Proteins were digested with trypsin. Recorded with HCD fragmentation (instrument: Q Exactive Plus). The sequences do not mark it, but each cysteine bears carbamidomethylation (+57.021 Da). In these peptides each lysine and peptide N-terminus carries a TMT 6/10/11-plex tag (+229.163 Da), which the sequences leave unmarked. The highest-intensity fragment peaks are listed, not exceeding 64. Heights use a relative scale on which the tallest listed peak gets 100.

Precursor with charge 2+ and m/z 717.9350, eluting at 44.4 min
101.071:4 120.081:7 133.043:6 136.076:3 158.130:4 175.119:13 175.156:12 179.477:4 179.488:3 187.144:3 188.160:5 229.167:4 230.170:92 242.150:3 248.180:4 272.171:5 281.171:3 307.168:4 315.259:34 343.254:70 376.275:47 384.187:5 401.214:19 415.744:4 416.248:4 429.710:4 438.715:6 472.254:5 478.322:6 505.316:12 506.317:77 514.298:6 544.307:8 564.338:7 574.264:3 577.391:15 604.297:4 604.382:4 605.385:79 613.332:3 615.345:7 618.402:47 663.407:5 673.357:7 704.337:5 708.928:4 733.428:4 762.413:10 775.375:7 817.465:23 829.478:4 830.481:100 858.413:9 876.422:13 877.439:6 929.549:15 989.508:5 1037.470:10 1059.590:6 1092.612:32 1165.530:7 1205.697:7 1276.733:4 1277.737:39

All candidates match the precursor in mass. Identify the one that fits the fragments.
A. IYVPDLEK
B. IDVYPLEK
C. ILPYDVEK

IYVPDLEK, candidate A. b and y ions with a match: 13 for A, 7 for B and 6 for C.

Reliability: almost certain
Fragment ions: 376.28 y(1) | 505.32 y(2) | 618.40 y(3) | 733.43 y(4) | 830.48 y(5) | 415.74 y(5)++ | 929.55 y(6) | 1092.61 y(7) | 343.25 b(1) | 506.32 b(2) | 605.39 b(3) | 817.47 b(5) | 1059.59 b(7) | 315.26 a(1) | 478.32 a(2) | 577.39 a(3) | 708.93 prec-H2O++ | 136.08 immonium Y | 230.17 tag ion | 416.25 y(5)++ isotope
Looks chimeric with: WQCATIQCDFTLPER [z=3] - 175.12 y(1) | 401.21 y(3) | 514.30 y(4) | 544.31 b(2) | 615.35 y(5) | 704.34 b(3) | 762.41 y(6) | 775.38 b(4) | 876.42 b(5) | 877.44 y(7) | 989.51 b(6) | 1037.47 y(8) | 1165.53 y(9)